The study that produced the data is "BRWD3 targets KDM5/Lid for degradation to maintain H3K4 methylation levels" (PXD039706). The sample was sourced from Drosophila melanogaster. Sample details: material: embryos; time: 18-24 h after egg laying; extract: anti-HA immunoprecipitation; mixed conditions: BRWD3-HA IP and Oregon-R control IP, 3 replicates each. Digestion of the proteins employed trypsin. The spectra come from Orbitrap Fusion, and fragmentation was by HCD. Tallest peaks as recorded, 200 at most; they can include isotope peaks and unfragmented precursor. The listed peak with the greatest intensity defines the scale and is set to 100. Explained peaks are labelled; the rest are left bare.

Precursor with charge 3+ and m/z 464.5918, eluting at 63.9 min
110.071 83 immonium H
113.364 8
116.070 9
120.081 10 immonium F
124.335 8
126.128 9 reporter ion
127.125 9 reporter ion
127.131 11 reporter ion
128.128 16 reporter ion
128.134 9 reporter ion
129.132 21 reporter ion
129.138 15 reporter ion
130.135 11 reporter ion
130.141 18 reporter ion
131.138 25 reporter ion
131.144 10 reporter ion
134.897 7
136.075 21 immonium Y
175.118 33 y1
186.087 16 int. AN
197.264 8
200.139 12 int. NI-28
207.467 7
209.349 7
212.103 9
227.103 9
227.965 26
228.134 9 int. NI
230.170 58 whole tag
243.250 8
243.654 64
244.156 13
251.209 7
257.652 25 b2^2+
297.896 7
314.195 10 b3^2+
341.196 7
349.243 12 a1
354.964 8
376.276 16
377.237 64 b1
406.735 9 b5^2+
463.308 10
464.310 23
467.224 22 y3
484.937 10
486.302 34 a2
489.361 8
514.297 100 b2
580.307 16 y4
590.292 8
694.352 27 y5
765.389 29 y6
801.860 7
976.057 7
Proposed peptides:
1. (tmt)-FHLANIYER, probability 99%
Modified residues: a TMT 6/10/11-plex tag on the N-terminus | Calculated monoisotopic mass: 1390.7560 Da | Precursor error: -1.8 ppm | Intensity explained: 71% | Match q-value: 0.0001 | Protein match: COP9 signalosome complex subunit 4 (CSN4, Q9V345) | Species: Drosophila melanogaster | Neutral mass: 1390.754 Da | Order not fixed by the main ion series: Y7-E8